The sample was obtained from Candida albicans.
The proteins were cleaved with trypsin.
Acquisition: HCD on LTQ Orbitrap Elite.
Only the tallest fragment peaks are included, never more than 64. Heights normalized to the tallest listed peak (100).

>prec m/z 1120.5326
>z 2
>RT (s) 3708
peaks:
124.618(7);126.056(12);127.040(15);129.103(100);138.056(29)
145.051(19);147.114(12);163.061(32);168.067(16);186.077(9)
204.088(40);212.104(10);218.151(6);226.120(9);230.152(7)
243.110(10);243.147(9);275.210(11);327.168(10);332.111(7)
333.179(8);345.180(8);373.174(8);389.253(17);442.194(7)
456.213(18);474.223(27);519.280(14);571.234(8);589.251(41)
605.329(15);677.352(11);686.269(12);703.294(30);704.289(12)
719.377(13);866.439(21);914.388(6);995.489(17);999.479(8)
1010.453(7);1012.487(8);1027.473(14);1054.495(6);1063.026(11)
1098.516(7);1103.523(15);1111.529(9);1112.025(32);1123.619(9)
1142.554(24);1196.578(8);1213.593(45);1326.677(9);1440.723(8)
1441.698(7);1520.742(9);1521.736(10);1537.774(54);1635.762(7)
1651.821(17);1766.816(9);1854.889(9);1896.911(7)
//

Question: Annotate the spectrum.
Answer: y1 +K 147.114, y2 +K 275.210, y3 +N 389.253, y5 +SE 605.329, y6 +N 719.377, y7 +F 866.439, y8 +E 995.489, y9 +F 1142.554, y10 +A 1213.593, y11 +I 1326.677, y12 +N 1440.723, y13 +P 1537.774, y14 +N 1651.821, y17²⁺ +KED 1012.487, y18²⁺ +T 1063.026, b3 +DTK 345.180, b4 +E 474.223, b5 +D 589.251, b6 +N 703.294, b8 +PN 914.388, b9 +I 1027.473, b10 +A 1098.516, y1-H2O 129.103, y10-NH3 1196.578, y13-NH3 1520.742, b3-H2O 327.168, b4-H2O 456.213, b5-H2O 571.234, b6-NH3 686.269, b9-NH3 1010.453, a9 999.479, precursor-H2O²⁺ 1111.529, precursor-NH3²⁺ 1112.025, internal NP 212.104, internal TK 230.152, internal NK 243.147, internal KED 373.174, y13-NH3 iso1 1521.736

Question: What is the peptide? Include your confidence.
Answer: {"DTKEDNPNIAFEFNSENKK": "confident, 99%"}

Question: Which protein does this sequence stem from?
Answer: Uncharacterized protein (CAALFM_C200400CA, A0A1D8PG37), residues 34 to 52.

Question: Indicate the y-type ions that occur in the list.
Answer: y1, y2, y3, y5, y6, y7, y8, y9, y10, y11, y12, y13, y14, y17 and y18.